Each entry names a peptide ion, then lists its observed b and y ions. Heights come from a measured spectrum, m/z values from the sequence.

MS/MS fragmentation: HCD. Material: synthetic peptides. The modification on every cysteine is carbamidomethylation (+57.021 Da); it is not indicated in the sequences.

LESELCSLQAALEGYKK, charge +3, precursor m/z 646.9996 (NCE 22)
| 243.134 | 38.99 | (b2)
| 330.166 | 4.00 | (b3)
| 459.209 | 2.00 | (b4)
| 495.293 | 1.00 | (y4)
| 572.293 | 1.00 | (b5)
| 604.338 | 3.00 | (y11^2)
| 684.353 | 12.00 | (y12^2)
| 740.895 | 11.00 | (y13^2)
| 805.416 | 7.00 | (y14^2)
| 808.456 | 1.00 | (y7)
| 848.932 | 100.00 | (y15^2)
| 879.493 | 1.00 | (y8)
| 913.454 | 13.00 | (y16^2)

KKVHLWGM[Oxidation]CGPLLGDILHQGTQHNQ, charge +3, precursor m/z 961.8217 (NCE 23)
| 129.102 | 46.14 | (b2^2)
| 147.076 | 100.00 | (y1)
| 261.119 | 69.24 | (y2)
| 356.266 | 30.76 | (b3)
| 398.178 | 53.84 | (y3)
| 475.215 | 46.14 | (y8^2)
| 493.325 | 23.07 | (b4)
| 588.299 | 46.14 | (y10^2)
| 606.409 | 76.92 | (b5)
| 684.306 | 76.92 | (y6)
| 712.370 | 61.51 | (b12^2)
| 768.913 | 92.27 | (b13^2)
| 812.365 | 53.84 | (y7)
| 854.937 | 53.84 | (b15^2)
| 911.479 | 53.84 | (b16^2)
| 949.423 | 92.27 | (y8)
| 968.021 | 53.84 | (b17^2)
| 1036.550 | 46.14 | (b18^2)
| 1046.489 | 53.84 | (y19^2)
| 1312.173 | 30.76 | (b23^2)
| 1347.640 | 38.46 | (y12)

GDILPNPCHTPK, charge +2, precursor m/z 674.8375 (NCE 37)
| 147.113 | 14.00 | (y1)
| 173.056 | 12.00 | (b2)
| 244.166 | 28.00 | (y2)
| 286.140 | 100.00 | (b3)
| 345.213 | 11.00 | (y3)
| 370.181 | 9.00 | (y6^2)
| 399.224 | 2.00 | (b4)
| 427.203 | 4.00 | (y7^2)
| 475.729 | 16.00 | (y8^2)
| 482.272 | 11.00 | (y4)
| 532.271 | 2.00 | (y9^2)
| 642.303 | 7.00 | (y5)
| 739.356 | 85.99 | (y6)
| 853.398 | 17.00 | (y7)
| 950.451 | 81.98 | (y8)
| 1063.535 | 5.00 | (y9)

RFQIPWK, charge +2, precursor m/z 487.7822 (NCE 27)
| 147.113 | 32.01 | (y1)
| 273.163 | 4.00 | (b4^2)
| 304.177 | 1.00 | (b2)
| 321.690 | 9.00 | (b5^2)
| 333.192 | 10.00 | (y2)
| 414.729 | 2.00 | (b6^2)
| 430.245 | 50.98 | (y3)
| 432.235 | 16.00 | (b3)
| 543.329 | 3.00 | (y4)
| 545.319 | 100.00 | (b4)
| 642.372 | 5.00 | (b5)
| 818.456 | 2.00 | (y6)
| 828.452 | 52.98 | (b6)

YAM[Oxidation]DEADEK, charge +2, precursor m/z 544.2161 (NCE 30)
| 147.113 | 33.76 | (y1)
| 235.108 | 53.22 | (b2)
| 276.155 | 38.96 | (y2)
| 382.143 | 5.19 | (b3)
| 391.182 | 14.28 | (y3)
| 427.166 | 22.08 | (y7^2)
| 462.219 | 15.59 | (y4)
| 462.684 | 12.99 | (y8^2)
| 497.170 | 5.19 | (b4)
| 591.262 | 22.08 | (y5)
| 706.289 | 54.54 | (y6)
| 812.277 | 6.49 | (b7)
| 853.324 | 100.00 | (y7)
| 924.362 | 71.44 | (y8)